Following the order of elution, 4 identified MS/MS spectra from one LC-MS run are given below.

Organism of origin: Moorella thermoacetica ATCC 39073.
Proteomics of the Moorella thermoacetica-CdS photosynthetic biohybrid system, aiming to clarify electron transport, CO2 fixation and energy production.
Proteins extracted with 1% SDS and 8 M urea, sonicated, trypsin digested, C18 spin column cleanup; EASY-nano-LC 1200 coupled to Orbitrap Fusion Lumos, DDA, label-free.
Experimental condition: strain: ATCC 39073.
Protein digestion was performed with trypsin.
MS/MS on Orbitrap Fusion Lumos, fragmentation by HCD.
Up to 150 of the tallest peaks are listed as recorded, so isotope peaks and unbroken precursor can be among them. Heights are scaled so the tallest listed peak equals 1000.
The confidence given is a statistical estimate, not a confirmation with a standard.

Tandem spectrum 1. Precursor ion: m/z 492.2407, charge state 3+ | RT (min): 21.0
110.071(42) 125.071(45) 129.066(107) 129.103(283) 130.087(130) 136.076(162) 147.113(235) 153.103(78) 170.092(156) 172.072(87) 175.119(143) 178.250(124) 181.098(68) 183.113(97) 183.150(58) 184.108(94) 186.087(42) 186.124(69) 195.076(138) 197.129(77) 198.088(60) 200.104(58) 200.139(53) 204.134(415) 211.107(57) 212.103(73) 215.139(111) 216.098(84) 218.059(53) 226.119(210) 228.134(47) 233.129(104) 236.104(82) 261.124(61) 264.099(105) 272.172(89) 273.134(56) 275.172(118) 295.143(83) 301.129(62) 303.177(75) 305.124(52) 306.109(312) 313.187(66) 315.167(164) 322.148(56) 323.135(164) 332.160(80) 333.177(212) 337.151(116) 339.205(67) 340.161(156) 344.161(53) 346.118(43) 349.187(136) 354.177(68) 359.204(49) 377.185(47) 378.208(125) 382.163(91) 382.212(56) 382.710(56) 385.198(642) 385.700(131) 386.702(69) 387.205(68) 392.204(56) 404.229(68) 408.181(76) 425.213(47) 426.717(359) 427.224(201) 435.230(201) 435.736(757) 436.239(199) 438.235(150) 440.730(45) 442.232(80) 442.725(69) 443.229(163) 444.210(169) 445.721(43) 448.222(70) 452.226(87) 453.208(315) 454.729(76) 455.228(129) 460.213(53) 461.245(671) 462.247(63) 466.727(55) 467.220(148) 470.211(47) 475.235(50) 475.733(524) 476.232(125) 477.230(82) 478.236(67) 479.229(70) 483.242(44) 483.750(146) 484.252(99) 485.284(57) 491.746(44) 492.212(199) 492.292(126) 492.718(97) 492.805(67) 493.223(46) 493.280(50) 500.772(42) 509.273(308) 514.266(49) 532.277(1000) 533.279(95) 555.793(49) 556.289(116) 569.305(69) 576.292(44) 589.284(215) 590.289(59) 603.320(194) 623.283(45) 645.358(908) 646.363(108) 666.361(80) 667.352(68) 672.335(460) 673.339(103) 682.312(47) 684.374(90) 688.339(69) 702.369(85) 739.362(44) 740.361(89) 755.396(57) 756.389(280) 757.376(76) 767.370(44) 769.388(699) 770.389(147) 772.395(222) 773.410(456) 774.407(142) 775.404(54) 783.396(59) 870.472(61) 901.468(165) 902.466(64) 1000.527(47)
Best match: GAGC[Carbamidomethyl]QVQAIHNYR selected as M+1
Confidence in the match: 0.90
Could also be: n/a
Matched peaks: 175.119 (y1) | 452.226 (y3) | 589.284 (y4) | 295.143 (y4^2) | 702.369 (y5) | 773.410 (y6) | 901.468 (y7) | 1000.527 (y8) | 500.772 (y8^2) | 129.066 (b2) | 186.087 (b3) | 346.118 (b4) | 756.389 (y6-17) | 442.725 (y7-17^2) | 556.289 (y9-17^2) | 110.071 (immonium H) | 136.076 (immonium Y) | 443.229 (y7-17^2 13C) | 590.289 (y4 13C) | 774.407 (y6 13C) | 775.404 (y6 13C2) | 902.466 (y7 13C)

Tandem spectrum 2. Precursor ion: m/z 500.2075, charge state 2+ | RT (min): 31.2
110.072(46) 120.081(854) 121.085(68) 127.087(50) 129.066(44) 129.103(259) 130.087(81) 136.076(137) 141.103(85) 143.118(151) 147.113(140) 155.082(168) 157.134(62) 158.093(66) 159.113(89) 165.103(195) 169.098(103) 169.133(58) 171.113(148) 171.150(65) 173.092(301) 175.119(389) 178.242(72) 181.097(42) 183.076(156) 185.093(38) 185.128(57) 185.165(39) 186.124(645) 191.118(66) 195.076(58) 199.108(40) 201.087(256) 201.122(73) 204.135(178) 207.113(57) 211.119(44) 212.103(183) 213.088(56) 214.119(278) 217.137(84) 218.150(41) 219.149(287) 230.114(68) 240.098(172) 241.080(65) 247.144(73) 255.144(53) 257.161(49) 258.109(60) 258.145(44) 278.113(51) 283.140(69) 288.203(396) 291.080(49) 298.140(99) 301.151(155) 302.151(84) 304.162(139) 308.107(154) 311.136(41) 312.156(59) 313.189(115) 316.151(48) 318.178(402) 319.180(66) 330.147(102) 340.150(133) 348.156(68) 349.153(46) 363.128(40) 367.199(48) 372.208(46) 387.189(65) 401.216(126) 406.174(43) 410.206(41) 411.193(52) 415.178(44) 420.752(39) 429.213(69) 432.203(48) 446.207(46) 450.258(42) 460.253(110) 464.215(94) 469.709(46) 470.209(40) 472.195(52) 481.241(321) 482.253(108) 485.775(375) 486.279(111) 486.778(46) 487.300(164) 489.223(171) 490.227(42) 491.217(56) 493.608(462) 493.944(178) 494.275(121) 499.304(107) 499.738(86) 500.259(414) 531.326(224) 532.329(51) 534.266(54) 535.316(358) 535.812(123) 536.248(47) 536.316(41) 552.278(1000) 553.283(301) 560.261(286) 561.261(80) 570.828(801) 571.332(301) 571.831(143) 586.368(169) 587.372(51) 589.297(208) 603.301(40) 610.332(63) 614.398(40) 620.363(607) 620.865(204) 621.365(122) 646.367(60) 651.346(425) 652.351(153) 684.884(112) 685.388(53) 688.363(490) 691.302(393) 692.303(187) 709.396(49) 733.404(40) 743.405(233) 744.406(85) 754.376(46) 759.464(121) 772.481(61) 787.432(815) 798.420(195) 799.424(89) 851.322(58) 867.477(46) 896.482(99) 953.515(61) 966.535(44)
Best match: FC[Carbamidomethyl]MAGPC[Carbamidomethyl]R selected as M+1
Confidence in the match: 0.90
Could also be: n/a
Matched peaks: 175.119 (y1) | 432.203 (y3) | 489.223 (y4) | 560.261 (y5) | 691.302 (y6) | 308.107 (b2) | 158.093 (y1-17) | 415.178 (y3-17) | 472.195 (y4-17) | 120.081 (immonium F) | 121.085 (immonium F 13C) | 490.227 (y4 13C) | 561.261 (y5 13C) | 692.303 (y6 13C)

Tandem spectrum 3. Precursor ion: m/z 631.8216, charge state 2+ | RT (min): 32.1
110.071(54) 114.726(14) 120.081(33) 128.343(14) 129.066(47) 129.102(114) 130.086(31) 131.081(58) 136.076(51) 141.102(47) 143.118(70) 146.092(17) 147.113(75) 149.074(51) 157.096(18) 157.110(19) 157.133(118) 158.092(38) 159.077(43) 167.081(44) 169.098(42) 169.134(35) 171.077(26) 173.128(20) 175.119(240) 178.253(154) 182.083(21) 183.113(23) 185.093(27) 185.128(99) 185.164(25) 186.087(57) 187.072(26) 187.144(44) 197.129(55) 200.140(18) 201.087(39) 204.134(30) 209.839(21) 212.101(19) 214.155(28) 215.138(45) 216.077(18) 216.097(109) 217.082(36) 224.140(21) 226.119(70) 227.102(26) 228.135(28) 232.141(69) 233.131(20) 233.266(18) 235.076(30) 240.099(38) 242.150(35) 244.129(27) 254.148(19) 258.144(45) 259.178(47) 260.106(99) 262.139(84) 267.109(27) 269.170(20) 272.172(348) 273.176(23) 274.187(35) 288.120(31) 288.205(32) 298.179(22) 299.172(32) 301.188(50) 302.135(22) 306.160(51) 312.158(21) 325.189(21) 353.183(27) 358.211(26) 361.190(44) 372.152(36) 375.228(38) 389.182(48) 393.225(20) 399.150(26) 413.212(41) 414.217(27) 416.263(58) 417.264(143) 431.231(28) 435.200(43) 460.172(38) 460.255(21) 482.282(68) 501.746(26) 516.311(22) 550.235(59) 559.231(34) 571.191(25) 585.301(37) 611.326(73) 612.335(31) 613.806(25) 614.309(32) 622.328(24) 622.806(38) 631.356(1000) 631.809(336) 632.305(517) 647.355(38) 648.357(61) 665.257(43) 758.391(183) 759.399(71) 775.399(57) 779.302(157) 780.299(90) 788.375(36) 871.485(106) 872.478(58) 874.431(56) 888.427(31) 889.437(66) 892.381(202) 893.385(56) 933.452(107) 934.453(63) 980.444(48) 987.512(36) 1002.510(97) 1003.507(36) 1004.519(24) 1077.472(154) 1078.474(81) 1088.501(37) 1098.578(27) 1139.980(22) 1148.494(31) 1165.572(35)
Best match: VGSM[Oxidation]IFEAHVR selected as M+1
Confidence in the match: 0.99
Could also be: n/a
From protein: Copper-sensing transcriptional repressor CsoR (Moth_1674, Q2RHW3)
Taxon: Moorella thermoacetica
Matched peaks: 175.119 (y1) | 274.187 (y2) | 482.282 (y4) | 611.326 (y5) | 758.391 (y6) | 871.485 (y7) | 157.096 (b2) | 244.129 (b3) | 157.110 (y1-18) | 158.092 (y1-17) | 226.119 (b3-18) | 129.102 (a2) | 622.806 (precursor-17^2) | 110.071 (immonium H) | 120.081 (immonium F) | 612.335 (y5 13C) | 759.399 (y6 13C)

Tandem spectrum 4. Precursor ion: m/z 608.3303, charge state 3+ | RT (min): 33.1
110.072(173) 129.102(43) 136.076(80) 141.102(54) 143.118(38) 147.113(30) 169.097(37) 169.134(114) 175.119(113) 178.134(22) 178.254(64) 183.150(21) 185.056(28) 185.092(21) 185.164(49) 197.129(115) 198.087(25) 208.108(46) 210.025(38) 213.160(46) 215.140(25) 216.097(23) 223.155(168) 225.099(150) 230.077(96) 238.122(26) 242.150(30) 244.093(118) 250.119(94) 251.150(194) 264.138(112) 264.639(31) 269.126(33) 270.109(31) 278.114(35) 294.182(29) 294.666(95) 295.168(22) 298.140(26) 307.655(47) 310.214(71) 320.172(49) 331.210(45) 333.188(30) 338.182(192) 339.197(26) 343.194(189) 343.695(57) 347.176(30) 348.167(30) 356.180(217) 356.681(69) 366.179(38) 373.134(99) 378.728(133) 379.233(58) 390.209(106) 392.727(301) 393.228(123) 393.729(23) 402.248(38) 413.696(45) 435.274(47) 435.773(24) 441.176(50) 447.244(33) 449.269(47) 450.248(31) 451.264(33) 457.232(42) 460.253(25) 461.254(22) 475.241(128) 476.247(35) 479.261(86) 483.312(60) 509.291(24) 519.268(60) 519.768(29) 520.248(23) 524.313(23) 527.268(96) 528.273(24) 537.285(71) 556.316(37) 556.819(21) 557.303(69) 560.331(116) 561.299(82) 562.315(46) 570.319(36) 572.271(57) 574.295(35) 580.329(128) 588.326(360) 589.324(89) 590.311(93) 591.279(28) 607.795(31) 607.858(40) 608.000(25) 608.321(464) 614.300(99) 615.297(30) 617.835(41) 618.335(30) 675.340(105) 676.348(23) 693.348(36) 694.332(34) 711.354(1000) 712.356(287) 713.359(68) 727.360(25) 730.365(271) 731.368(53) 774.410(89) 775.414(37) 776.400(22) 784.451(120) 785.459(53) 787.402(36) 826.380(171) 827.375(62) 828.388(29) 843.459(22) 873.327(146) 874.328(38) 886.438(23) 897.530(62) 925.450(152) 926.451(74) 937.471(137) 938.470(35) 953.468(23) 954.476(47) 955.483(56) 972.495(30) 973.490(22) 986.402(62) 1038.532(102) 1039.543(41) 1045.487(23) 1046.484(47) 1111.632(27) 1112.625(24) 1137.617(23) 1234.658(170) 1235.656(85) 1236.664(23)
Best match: HLSHLPVIVDPSHGTGR selected as M+1
Confidence in the match: 0.99
Could also be: n/a
From protein: 3-deoxy-D-arabinoheptulosonate-7-phosphate synthase (Moth_1335, Q2RIU1)
Taxon: Moorella thermoacetica
Matched peaks: 175.119 (y1) | 333.188 (y3) | 390.209 (y4) | 527.268 (y5) | 264.138 (y5^2) | 614.300 (y6) | 307.655 (y6^2) | 711.354 (y7) | 356.180 (y7^2) | 826.380 (y8) | 413.696 (y8^2) | 925.450 (y9) | 1038.532 (y10) | 1234.658 (y12) | 617.835 (y12^2) | 251.150 (b2) | 338.182 (b3) | 475.241 (b4) | 238.122 (b4^2) | 588.326 (b5) | 294.666 (b5^2) | 343.194 (b6^2) | 784.451 (b7) | 392.727 (b7^2) | 897.530 (b8) | 449.269 (b8^2) | 1111.632 (b10) | 556.316 (b10^2) | 693.348 (y7-18) | 694.332 (y7-17) | 347.176 (y7-18^2) | 320.172 (b3-18) | 457.232 (b4-18) | 570.319 (b5-18) | 223.155 (a2) | 447.244 (a4) | 560.331 (a5) | 608.000 (precursor^3) | 169.134 (int(PV-28)) | 185.092 (int(PS)) | 185.164 (int(VI-28)) | 197.129 (int(PV)) | 198.087 (int(GTG-18)) | 213.160 (int(VI)) | 216.097 (int(GTG)) | 225.099 (int(SH)) | 310.214 (int(LPV)) | 451.264 (int(LSHL)) | 110.072 (immonium H) | 264.639 (y5^2 13C) | 295.168 (b5^2 13C) | 343.695 (b6^2 13C) | 356.681 (y7^2 13C) | 393.228 (b7^2 13C) | 393.729 (b7^2 13C2) | 476.247 (b4 13C) | 528.273 (y5 13C) | 556.819 (b10^2 13C) | 589.324 (b5 13C) | 618.335 (y12^2 13C) | 712.356 (y7 13C) | 713.359 (y7 13C2) | 785.459 (b7 13C) | 926.451 (y9 13C) | 1039.543 (y10 13C) | 1235.656 (y12 13C) | 1236.664 (y12 13C2)